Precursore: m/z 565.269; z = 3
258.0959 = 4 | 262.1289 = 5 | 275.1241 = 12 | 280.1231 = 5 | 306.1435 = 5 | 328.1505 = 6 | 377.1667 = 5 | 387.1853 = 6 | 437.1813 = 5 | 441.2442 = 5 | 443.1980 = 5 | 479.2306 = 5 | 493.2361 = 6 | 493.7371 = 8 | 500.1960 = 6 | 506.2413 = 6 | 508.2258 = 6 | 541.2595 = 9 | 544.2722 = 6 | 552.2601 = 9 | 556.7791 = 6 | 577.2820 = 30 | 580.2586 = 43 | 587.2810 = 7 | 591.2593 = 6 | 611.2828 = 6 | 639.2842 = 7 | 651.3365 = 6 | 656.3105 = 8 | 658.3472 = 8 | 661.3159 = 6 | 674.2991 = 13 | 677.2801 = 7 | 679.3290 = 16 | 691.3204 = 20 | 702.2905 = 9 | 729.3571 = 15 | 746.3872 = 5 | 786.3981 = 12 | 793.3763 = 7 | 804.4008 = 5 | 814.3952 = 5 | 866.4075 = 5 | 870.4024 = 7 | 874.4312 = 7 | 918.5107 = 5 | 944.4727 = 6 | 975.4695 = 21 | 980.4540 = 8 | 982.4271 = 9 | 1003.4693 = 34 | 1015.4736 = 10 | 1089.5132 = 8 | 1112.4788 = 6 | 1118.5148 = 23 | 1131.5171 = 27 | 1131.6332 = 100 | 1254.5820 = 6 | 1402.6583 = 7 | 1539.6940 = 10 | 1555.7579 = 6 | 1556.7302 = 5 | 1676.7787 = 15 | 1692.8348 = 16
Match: HHAAYVNN[Ammonia-loss]LNATEEK (favoured, 65%) / HHAAYVN[Ammonia-loss]NLNATEEK (outside chance, 10%)
Precursor neutral mass: 1692.785 Da
Assigned peaks (first sequence):
258.0959 = 4 unassigned | 262.1289 = 5 unassigned | 275.1241 = 12 b2 | 280.1231 = 5 unassigned | 306.1435 = 5 int(AAY) | 328.1505 = 6 b3-H2O | 377.1667 = 5 unassigned | 387.1853 = 6 y3-H2O | 437.1813 = 5 b8-NH3++ | 441.2442 = 5 unassigned | 443.1980 = 5 unassigned | 479.2306 = 5 unassigned | 493.2361 = 6 b9-H2O++ | 493.7371 = 8 b9-NH3++ | 500.1960 = 6 unassigned | 506.2413 = 6 y4 | 508.2258 = 6 unassigned | 541.2595 = 9 unassigned | 544.2722 = 6 unassigned | 552.2601 = 9 unassigned | 556.7791 = 6 unassigned | 577.2820 = 30 y5 | 580.2586 = 43 b5 | 587.2810 = 7 unassigned | 591.2593 = 6 unassigned | 611.2828 = 6 unassigned | 639.2842 = 7 unassigned | 651.3365 = 6 a6 | 656.3105 = 8 unassigned | 658.3472 = 8 unassigned | 661.3159 = 6 b6-H2O | 674.2991 = 13 y6-NH3 | 677.2801 = 7 unassigned | 679.3290 = 16 b6 | 691.3204 = 20 y6 | 702.2905 = 9 unassigned | 729.3571 = 15 unassigned | 746.3872 = 5 unassigned | 786.3981 = 12 y7-H2O | 793.3763 = 7 b7 | 804.4008 = 5 y7 | 814.3952 = 5 unassigned | 866.4075 = 5 unassigned | 870.4024 = 7 unassigned | 874.4312 = 7 unassigned | 918.5107 = 5 unassigned | 944.4727 = 6 unassigned | 975.4695 = 21 a9 | 980.4540 = 8 unassigned | 982.4271 = 9 unassigned | 1003.4693 = 34 b9 | 1015.4736 = 10 y9 | 1089.5132 = 8 unassigned | 1112.4788 = 6 unassigned | 1118.5148 = 23 unassigned | 1131.5171 = 27 unassigned | 1131.6332 = 100 unassigned | 1254.5820 = 6 unassigned | 1402.6583 = 7 y13-NH3 | 1539.6940 = 10 y14-NH3 | 1555.7579 = 6 unassigned | 1556.7302 = 5 y14 | 1676.7787 = 15 unassigned | 1692.8348 = 16 unassigned

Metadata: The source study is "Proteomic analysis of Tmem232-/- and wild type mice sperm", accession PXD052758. Species of origin: Mus musculus. Protease: trypsin. Mass spectrometer: timsTOF Pro. Processing: isotope clusters collapsed and converted to charge 1; other peaks left as measured.